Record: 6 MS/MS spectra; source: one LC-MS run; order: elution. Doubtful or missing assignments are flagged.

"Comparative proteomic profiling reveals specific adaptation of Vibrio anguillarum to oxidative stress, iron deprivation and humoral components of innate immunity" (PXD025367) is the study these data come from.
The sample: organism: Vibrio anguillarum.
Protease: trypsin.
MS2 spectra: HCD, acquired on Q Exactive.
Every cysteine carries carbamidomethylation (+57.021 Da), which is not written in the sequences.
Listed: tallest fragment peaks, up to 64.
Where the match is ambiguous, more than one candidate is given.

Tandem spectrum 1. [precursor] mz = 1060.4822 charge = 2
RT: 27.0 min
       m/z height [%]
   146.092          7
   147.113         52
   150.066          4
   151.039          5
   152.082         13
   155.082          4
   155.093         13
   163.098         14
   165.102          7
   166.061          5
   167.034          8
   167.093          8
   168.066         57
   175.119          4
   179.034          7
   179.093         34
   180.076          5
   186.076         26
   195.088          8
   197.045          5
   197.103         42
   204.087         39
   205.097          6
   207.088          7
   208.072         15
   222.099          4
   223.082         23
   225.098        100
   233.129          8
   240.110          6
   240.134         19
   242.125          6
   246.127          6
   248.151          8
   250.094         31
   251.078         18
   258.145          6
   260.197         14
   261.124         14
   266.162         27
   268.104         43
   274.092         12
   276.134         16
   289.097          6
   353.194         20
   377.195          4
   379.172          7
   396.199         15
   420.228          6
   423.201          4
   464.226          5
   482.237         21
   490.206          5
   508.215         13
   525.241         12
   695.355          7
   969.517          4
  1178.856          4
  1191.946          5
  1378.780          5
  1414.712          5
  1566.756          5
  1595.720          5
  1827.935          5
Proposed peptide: [Carbamyl]-SHKEPYYDYAGAFQCLK (low, 40%); alternatively something else (low, 60%)
Fragment annotation: 147.113 is y1 | 240.110 is a2 | 250.094 is b2-H2O | 260.197 is y2 | 268.104 is b2 | 276.134 is internal GAF | 379.172 is b3-NH3 | 396.199 is b3 | 420.228 is y3 | 508.215 is b4-NH3 | 525.241 is b4 | 695.355 is y5 | 1595.720 is y13

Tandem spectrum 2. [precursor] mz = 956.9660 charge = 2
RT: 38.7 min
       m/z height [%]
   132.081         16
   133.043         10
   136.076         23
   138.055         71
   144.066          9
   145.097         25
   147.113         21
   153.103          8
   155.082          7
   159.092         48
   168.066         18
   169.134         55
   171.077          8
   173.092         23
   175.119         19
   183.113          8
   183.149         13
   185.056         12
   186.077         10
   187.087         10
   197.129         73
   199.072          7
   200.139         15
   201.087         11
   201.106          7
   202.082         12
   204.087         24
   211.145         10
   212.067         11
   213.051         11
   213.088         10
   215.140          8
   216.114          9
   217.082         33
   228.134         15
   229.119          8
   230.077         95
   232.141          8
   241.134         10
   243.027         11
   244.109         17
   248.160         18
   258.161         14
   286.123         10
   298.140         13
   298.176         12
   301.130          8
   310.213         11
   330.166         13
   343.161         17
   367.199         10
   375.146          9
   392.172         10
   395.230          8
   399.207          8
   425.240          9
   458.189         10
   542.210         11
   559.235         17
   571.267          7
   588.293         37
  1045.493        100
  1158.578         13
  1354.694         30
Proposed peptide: DNLDTPVIPSCIPVCGR (high, 99%)
Molecular formula: C80H133N23O27S2
Calculated mass: 1911.9183 Da
Backbone bonds with an ion: 10 of 16
Fragment annotation: 133.043 is Imm-C(cam) | 175.119 is y1 | 202.082 is a2 | 212.067 is b2-H2O | 213.051 is b2-NH3 | 230.077 is b2 | 232.141 is y2 | 298.176 is internal TPV | 310.213 is internal PVI | 330.166 is internal LDT | 343.161 is b3 | 375.146 is y3-NH3 | 392.172 is y3 | 458.189 is b4 | 542.210 is b5-NH3 | 559.235 is b5 | 571.267 is y5-NH3 | 588.293 is y5 | 1045.493 is y9 | 1158.578 is y10 | 1354.694 is y12

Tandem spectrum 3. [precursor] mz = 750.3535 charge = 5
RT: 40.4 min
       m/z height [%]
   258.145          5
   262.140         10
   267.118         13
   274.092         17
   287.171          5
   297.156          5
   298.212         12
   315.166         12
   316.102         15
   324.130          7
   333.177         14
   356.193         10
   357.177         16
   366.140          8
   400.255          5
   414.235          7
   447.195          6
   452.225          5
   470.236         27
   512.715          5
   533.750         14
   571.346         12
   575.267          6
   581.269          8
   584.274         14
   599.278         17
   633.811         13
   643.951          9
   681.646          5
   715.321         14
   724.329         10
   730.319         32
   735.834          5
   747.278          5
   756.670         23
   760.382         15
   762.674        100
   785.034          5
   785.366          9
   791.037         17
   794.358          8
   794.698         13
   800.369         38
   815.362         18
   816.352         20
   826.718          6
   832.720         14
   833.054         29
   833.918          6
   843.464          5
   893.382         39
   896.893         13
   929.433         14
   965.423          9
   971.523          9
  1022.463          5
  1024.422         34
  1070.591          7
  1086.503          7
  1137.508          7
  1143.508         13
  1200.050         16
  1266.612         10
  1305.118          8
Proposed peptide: CLRPCEIHTFDAEYHLQDLPLIMYMEHGEK via the M+2 peak (high, 99%)
Molecular formula: C165H249N43O49S4
Calculated mass: 3744.7197 Da
Backbone bonds with an ion: 20 of 29
Fragment annotation: 258.145 is y2-H2O | 315.166 is y3-H2O | 324.130 is internal EHG | 333.177 is y3 | 357.177 is internal LQD | 447.195 is y7++ | 452.225 is y4-H2O | 470.236 is y4 | 512.715 is y8++ | 533.750 is b8++ | 575.267 is b9-H2O++ | 581.269 is y5-H2O | 584.274 is b9++ | 599.278 is y5 | 643.951 is b15+++ | 681.646 is b16+++ | 715.321 is b11++ | 724.329 is b17+++ | 730.319 is y6 | 762.674 is b18+++ | 800.369 is b19+++ | 815.362 is b13++ | 816.352 is b6 | 832.720 is b20+++ | 833.054 is b20+++ iso1 | 893.382 is y7 | 896.893 is b14++ | 929.433 is b7 | 965.423 is b15++ | 1024.422 is y8 | 1137.508 is y9 | 1143.508 is b18++ | 1200.050 is b19++ | 1305.118 is b21++

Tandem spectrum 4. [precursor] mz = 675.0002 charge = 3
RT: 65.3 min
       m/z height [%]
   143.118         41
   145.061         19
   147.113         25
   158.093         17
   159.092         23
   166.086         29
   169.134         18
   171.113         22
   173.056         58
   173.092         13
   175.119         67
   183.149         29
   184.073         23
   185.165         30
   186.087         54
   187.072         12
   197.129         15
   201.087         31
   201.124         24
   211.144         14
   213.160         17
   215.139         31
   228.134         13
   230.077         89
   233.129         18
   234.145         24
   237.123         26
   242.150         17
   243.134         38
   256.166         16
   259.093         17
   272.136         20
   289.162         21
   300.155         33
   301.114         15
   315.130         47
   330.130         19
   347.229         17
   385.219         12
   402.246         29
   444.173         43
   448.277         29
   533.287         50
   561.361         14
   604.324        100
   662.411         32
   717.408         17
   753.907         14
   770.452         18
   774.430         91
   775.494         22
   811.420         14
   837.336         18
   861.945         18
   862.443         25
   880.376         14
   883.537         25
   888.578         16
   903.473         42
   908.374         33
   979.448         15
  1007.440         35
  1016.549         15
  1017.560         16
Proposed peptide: DGGATDINAAVLEGIAMLNR, carrying a sodium ion in place of a proton (+21.982 Da) at an undetermined site (fairly high, 90%)
Fragment annotation: 143.118 is internal AV-CO | 145.061 is a2 | 158.093 is y1-NH3 | 171.113 is internal AV | 173.056 is b2 | 173.092 is internal AT | 175.119 is y1 | 185.165 is internal VL-CO | 186.087 is internal NA | 187.072 is internal EG | 213.160 is internal VL | 215.139 is internal LE-CO | 228.134 is internal IN | 230.077 is b3 | 242.150 is internal AAV | 243.134 is internal LE | 272.136 is y2-NH3 | 289.162 is y2 | 300.155 is internal LEG | 301.114 is b4 | 385.219 is y3-NH3 | 402.246 is y3 | 533.287 is y4 | 604.324 is y5 | 717.408 is y6 | 774.430 is y7 | 811.420 is y15++ | 837.336 is b9 | 861.945 is y16++ | 862.443 is y16++ iso1 | 880.376 is a10 | 903.473 is y8 | 908.374 is b10 | 979.448 is a11 | 1007.440 is b11 | 1016.549 is y9 | 1017.560 is y9 iso1

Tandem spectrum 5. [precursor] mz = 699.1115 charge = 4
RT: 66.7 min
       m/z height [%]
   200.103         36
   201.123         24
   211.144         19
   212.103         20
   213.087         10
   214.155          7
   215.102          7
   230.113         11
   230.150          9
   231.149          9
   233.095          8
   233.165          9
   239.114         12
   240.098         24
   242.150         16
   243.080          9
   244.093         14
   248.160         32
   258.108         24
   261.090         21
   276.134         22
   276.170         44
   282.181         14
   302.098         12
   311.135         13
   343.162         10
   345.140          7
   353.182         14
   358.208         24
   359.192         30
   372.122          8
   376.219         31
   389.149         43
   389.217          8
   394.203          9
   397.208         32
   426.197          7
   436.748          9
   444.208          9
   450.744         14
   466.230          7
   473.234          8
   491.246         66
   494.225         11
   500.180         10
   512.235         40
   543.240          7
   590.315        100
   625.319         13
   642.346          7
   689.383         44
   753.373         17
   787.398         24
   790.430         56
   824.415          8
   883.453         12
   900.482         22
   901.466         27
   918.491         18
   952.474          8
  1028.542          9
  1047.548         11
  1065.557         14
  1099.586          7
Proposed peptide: FKPLADDLQAQMEQLFQTVVDQTK (high, 99%)
Molecular formula: C124H197N31O40S
Calculated mass: 2792.4055 Da
Backbone bonds with an ion: 13 of 23
Fragment annotation: 200.103 is internal QA | 201.123 is internal TV | 211.144 is internal PL | 212.103 is internal QT-H2O | 214.155 is internal LQ-CO | 215.102 is internal VD | 230.113 is internal QT | 230.150 is y2-H2O | 233.095 is internal ME-CO | 240.098 is internal EQ-H2O | 242.150 is internal LQ | 243.080 is internal ME-H2O | 244.093 is internal DQ | 248.160 is y2 | 258.108 is internal EQ | 261.090 is internal ME | 276.134 is internal FQ | 276.170 is b2 | 282.181 is internal PLA | 302.098 is internal ADD | 343.162 is internal VDQ | 345.140 is internal DQT | 358.208 is y3-H2O | 359.192 is y3-NH3 | 376.219 is y3 | 389.149 is internal QME | 389.217 is internal QLF | 394.203 is b7++ | 397.208 is internal PLAD | 444.208 is internal VDQT | 450.744 is b8++ | 473.234 is y4-H2O | 491.246 is y4 | 512.235 is internal PLADD | 590.315 is y5 | 625.319 is internal PLADDL | 689.383 is y6 | 787.398 is b7 | 790.430 is y7 | 900.482 is b8 | 901.466 is y8-NH3 | 918.491 is y8 | 1028.542 is b9 | 1047.548 is y9-H2O | 1065.557 is y9 | 1099.586 is b10

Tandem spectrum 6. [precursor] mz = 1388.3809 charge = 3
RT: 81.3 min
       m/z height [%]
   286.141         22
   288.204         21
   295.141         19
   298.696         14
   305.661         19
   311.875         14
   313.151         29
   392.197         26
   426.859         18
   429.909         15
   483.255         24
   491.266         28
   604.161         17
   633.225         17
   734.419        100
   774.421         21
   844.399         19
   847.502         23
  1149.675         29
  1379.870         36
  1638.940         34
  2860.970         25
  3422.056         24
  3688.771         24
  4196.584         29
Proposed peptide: WAAGAFCTSPVGFGLAPN[Deamidated]TGLTAFQPFFVSLTLPYSVIR via the M+1 peak (very low, 35%); alternatively WAAGAFCTSPVGFGLAPNTGLTAFQPFFVSLTLPYSVIR via the M+2 peak (very low, 10%); alternatively WAAGAFCTSPVGFGLAPNTGLTAFQ[Deamidated]PFFVSLTLPYSVIR via the M+1 peak (very low, 10%); alternatively something else (low, 45%)
Fragment annotation under the best match: 286.141 is internal TSP | 288.204 is y2 | 392.197 is internal PFF | 491.266 is internal PFFV | 734.419 is y6 | 847.502 is y7 | 1638.940 is y14 | 3688.771 is b35